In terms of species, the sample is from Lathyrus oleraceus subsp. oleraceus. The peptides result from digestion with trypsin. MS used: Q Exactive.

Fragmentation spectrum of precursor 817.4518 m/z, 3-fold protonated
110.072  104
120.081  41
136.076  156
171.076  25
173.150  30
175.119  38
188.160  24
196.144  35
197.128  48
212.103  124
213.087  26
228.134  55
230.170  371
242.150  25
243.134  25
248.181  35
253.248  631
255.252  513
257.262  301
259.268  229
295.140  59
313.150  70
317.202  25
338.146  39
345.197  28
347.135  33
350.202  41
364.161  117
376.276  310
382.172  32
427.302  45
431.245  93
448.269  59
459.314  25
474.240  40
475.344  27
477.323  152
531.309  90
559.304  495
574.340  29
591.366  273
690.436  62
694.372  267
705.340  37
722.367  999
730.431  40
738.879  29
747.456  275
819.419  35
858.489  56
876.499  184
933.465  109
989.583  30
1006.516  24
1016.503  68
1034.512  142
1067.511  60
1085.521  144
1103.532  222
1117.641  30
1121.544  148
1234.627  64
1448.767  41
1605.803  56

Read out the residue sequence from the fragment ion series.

The neutral mass is 2449.334 Da for the 3+ precursor at m/z 817.4518.

Here is the y series, read from the C-terminus and starting from water plus a proton (19.018):
y1 376.276: +357.258 = K(+229.16)
y2 477.323: +101.047 = T
y3 591.366: +114.043 = N
y4 690.436: +99.070 = V
y5 747.456: +57.020 = G
y6 876.499: +129.043 = E
y7 989.583: +113.084 = L/I
y8 1117.641: +128.058 = Q
Going from the last y ion to the whole peptide (MH+): 1332.70 = a gap, not read here

The b series is read from the N-terminus and starts from a proton (1.007):
b1 317.202: +316.195 = S with the terminal +229.16
b2 431.245: +114.043 = N
b3 559.304: +128.059 = Q
b4 722.367: +163.063 = Y
b5 819.419: +97.052 = P
b6 933.465: +114.046 = N
b7 1034.512: +101.047 = T
b8 1121.544: +87.032 = S
b9 1234.627: +113.083 = L/I

Given the precursor mass, the b ion at 1234.627 and the y ion at 1117.641 break bonds that are 99.08 apart: V

The peptide comes out as [TMT6plex]-SNQYPNTSLVQIEGVNTK[TMT6plex], calculated mass 2449.322 Da. The mass differences alone cannot distinguish L from I.

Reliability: 99%
Ion assignments:
m/z 376.276: y1
m/z 477.323: y2
m/z 591.366: y3
m/z 690.436: y4
m/z 747.456: y5
m/z 876.499: y6
m/z 989.583: y7
m/z 1117.641: y8
m/z 317.202: b1
m/z 431.245: b2
m/z 559.304: b3
m/z 722.367: b4
m/z 819.419: b5
m/z 933.465: b6
m/z 1034.512: b7
m/z 1121.544: b8
m/z 1234.627: b9
m/z 459.314: y2-H2O
m/z 574.340: y3-NH3
m/z 730.431: y5-NH3
m/z 858.489: y6-H2O
m/z 705.340: b4-NH3
m/z 1016.503: b7-H2O
m/z 1103.532: b8-H2O
m/z 531.309: a3
m/z 694.372: a4
m/z 1006.516: a7
m/z 212.103: internal PN
m/z 228.134: internal VQ
m/z 242.150: internal QI
m/z 243.134: internal IE
m/z 295.140: internal PNT-H2O
m/z 313.150: internal PNT
m/z 136.076: immonium Y
m/z 230.170: tag ion